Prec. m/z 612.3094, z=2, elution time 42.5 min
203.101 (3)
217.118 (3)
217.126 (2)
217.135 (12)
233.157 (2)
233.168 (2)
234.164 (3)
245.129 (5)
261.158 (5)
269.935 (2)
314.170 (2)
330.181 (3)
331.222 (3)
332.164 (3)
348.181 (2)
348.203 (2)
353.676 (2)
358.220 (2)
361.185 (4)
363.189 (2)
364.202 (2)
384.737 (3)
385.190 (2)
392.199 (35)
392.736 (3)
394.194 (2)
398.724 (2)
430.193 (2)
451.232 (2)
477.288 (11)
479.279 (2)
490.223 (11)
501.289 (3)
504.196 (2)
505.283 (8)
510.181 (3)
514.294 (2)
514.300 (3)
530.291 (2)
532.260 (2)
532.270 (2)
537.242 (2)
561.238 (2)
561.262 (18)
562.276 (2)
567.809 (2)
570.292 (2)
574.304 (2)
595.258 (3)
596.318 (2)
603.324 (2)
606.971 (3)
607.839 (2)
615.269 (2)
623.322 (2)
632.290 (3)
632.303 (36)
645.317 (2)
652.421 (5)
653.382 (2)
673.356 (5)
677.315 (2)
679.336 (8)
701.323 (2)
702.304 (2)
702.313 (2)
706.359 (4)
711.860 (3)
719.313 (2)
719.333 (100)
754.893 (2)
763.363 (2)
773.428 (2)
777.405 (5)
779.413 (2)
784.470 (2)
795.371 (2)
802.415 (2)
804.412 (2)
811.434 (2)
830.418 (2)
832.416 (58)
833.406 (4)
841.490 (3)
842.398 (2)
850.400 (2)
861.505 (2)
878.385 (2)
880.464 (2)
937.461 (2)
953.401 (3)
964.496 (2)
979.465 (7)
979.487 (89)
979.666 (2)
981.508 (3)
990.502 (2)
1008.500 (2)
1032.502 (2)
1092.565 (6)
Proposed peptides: {"MIFISAAEGER": "99%"}
PTMs: none; Precursor error: +2.2 ppm; Bond coverage: 8 of 10; Protein match: F420-non-reducing hydrogenase iron-sulfur subunit D domain-containing protein (NEF87_004619, A0ABY6I0I7); Position in protein: 30-40; Species: Candidatus Lokiarchaeum; Observed mass: 1222.604 Da
Explained peaks: a2 = 217.135 | b2 = 245.129 | int(IF) = 261.158 | y3 = 361.185 | a3 = 364.202 | b3 = 392.199 | a4 = 477.288 | y4 = 490.223 | b4 = 505.283 | y5 = 561.262 | b5-H2O = 574.304 | y6-NH3 = 615.269 | y6 = 632.303 | y7-H2O = 701.323 | y7-NH3 = 702.304 | y7 = 719.333 | y8 = 832.416 | y9 = 979.487 | y10 = 1092.565

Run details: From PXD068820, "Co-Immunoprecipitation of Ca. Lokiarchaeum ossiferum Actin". Source organism: Candidatus Lokiarchaeum ossiferum. Cleavage enzyme: trypsin. Acquisition was done on timsTOF HT.